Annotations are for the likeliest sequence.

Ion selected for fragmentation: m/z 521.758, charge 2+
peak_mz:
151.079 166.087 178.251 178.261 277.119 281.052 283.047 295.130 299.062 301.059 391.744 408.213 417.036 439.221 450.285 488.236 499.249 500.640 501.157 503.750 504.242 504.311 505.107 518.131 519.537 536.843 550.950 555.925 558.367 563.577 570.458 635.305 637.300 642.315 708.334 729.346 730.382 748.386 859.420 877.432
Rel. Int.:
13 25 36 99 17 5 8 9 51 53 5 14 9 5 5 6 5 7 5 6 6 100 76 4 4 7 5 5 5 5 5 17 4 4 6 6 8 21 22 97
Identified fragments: 166.087 -> y1 +F | 295.130 -> y2 +E | 408.213 -> y3 +L | 642.315 -> y5 +SF | 729.346 -> y6 +S | 488.236 -> b5 | 635.305 -> b6 +F | 748.386 -> b7 +L | 877.432 -> b8 +E | 277.119 -> y2-H2O | 730.382 -> b7-H2O | 859.420 -> b8-H2O
What it could be:
1. ELASSFLEF (prob. 0.99)
Molecular formula: C49H71N9O16
Calculated mass: 1041.5019 Da
Explained intensity: 31%
Bond coverage: 6 of 8
Precursor neutral mass: 1041.501 Da
Residues whose order the peaks leave open: E1-A3

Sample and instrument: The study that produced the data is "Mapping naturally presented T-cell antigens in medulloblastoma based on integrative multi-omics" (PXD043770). The sample originates from Homo sapiens. Conditions of this sample: material: brain tumor tissue; clinical group: medulloblastoma; extract: HLA class I immunoprecipitation (W6/32). The spectra come from peptides that were not subjected to protease digestion. The spectra come from Orbitrap Fusion Lumos, and fragmentation was by CID.